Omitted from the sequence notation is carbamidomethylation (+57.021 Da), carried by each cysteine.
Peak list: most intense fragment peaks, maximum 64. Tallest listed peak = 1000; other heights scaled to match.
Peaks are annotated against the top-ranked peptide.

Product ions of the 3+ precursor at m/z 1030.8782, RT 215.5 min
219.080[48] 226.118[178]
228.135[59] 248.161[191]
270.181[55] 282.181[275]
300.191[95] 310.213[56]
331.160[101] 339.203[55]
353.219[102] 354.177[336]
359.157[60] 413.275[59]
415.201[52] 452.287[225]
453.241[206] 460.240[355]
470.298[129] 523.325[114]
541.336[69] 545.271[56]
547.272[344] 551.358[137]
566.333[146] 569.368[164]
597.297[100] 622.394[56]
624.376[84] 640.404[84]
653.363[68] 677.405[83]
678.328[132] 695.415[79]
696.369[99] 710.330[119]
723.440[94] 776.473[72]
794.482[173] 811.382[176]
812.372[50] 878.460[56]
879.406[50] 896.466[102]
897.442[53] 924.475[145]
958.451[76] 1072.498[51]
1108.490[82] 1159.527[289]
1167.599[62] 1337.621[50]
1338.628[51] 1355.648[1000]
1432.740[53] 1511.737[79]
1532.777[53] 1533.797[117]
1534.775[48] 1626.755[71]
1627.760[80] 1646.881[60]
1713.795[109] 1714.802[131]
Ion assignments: y12 at 1355.648; y4 at 460.240; y5 at 547.272; internal PQQ at 354.177; y10 at 1159.527; b3-H2O at 282.181; b5-H2O at 452.287; y2 at 248.161; internal PQ at 226.118; y7 at 811.382; b9-H2O at 794.482; b6 at 569.368; internal PQQVL at 566.333; b6-H2O at 551.358; y12^2 at 678.328; y16+i at 1714.802; b5 at 470.298; y6 at 710.330; y16 at 1713.795; internal GVPV at 353.219; b3 at 300.191; b8-H2O at 723.440; b7 at 640.404; y15+i at 1627.760; y14 at 1511.737; y8 at 958.451; y15 at 1626.755; internal PQQVLS at 653.363; internal SN(+0.98)GV at 359.157; internal QV at 228.135; b4 at 413.275; b7-H2O at 622.394; internal PVSNF at 545.271; internal VLG at 270.181; y12-NH3 at 1338.628; y9 at 1072.498
Best hit: VTVLGVATAPQQVLSN(+0.98)GVPVSNFTYSPDTK (confidence 65%) / VTVLGVATAPQQVLSNGVPVSNFTYSPDTK at M+1 (confidence 20%)
From protein: Lysosomal alpha-glucosidase (GAA, P10253); Protein positions: 904-933; Organism: Homo sapiens

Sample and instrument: The sample is from Homo sapiens. Sample conditions: material: cell line; strain: OVKATE. The proteins had been digested by trypsin. The method of fragmentation was HCD.